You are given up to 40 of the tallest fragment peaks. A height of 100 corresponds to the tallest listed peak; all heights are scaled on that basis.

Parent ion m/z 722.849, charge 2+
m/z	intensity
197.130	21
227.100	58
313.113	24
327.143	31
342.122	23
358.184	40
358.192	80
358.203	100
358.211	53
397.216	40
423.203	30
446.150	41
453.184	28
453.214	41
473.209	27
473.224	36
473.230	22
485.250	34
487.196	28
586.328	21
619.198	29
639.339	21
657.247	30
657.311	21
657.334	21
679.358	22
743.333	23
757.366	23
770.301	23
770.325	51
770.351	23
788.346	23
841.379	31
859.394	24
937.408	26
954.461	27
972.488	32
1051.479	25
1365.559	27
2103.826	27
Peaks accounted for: 313.113 [b3-18]; 358.192 [y3]; 446.150 [b4]; 473.224 [y4]; 586.328 [y5]; 639.339 [y6-18]; 657.247 [b6-18]; 657.334 [y6]; 770.325 [b7-18]; 788.346 [b7]; 841.379 [b8-18]; 859.394 [b8]; 954.461 [b9-18]; 972.488 [b9]
Candidate: DSQDQTLALDPEL
P(correct): 0.90
Close rivals: nothing close
Modifications: none
Theoretical neutral mass: 1443.6729 Da
Cleavages seen: 5 of 12
Protein: Semaphorin-4A (SEMA4A, Q9H3S1)
Position in protein: 641-653
Protein's organism: Homo sapiens
Precursor neutral mass: 1443.683 Da
Order not shown by the fragments: D1-D4, Q5-L7, P11-L13

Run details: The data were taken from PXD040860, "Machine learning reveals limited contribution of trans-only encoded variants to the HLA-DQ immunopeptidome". In terms of species, the sample is from Homo sapiens. Sample conditions: run type: fraction series; strain: IHW09063; material: HLA-homozygous B lymphoblastoid cells; medium: RPMI with 15% fetal bovine serum and sodium pyruvate; extract: HLA-DQ-bound peptides (SPVL3 antibody affinity eluate); fraction: RP-HPLC fraction 22. No enzymatic digestion preceded the measurement of these peptides. Data were collected on TripleTOF 5600.